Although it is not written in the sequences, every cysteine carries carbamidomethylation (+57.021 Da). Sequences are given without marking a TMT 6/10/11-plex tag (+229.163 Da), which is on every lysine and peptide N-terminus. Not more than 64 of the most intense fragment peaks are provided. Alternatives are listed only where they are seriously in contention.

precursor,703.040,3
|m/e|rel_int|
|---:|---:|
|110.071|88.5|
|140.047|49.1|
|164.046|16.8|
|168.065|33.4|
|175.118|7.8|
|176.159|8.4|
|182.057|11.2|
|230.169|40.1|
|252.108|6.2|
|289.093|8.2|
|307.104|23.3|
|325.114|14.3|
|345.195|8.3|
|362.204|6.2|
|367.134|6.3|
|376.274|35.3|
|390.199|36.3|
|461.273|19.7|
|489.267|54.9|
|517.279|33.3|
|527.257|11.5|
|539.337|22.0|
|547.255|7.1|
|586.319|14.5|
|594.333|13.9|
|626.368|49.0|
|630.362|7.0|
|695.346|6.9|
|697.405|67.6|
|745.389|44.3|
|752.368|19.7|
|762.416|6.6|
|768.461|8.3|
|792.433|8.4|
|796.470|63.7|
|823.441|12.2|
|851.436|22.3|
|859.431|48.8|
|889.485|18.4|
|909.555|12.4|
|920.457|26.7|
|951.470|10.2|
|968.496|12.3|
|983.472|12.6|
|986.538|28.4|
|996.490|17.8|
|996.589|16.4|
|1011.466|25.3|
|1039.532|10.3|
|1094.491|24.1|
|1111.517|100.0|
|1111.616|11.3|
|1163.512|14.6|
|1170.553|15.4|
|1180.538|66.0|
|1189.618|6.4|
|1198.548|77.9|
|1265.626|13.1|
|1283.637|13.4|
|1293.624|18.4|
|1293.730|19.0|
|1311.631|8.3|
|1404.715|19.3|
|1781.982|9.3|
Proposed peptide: TADLDNHDSIVASYK (confidence 0.99)
Mods: only the fixed ones; Formula: C86[13C]8H149N21[15N]2O31; Backbone bonds with an ion: 12 of 14; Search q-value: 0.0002; Protein match: Vesicle tethering protein Uso1/P115-like head domain-containing protein (NEMVEDRAFT_v1g181511, A7RSQ0); Precursor neutral mass: 2106.098 Da; Order not fixed by the main ion series: T1-D3
Explained peaks:
| m/z | ion |
|---|---|
| 376.274 | y1 |
| 539.337 | y2 |
| 626.368 | y3 |
| 697.405 | y4 |
| 796.470 | y5 |
| 909.555 | y6 |
| 996.589 | y7 |
| 1111.616 | y8 |
| 517.279 | b3 |
| 630.362 | b4 |
| 745.389 | b5 |
| 859.431 | b6 |
| 996.490 | b7 |
| 1111.517 | b8 |
| 1198.548 | b9 |
| 1311.631 | b10 |
| 1094.491 | b8-NH3 |
| 547.255 | b8-H2O++ |
| 1180.538 | b9-H2O |
| 1293.624 | b10-H2O |
| 968.496 | a7 |
| 1170.553 | a9 |
| 1283.637 | a10 |
| 252.108 | internal NH |
| 367.134 | internal DNH |
| 110.071 | immonium H |
| 230.169 | whole tag |

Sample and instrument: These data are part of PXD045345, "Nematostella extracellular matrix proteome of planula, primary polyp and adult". Sampled organism(s): Nematostella vectensis. Recorded for this sample: material: decellularized mesoglea (extracellular matrix). Peptides were produced with trypsin as the protease. Instrument of acquisition: Q Exactive.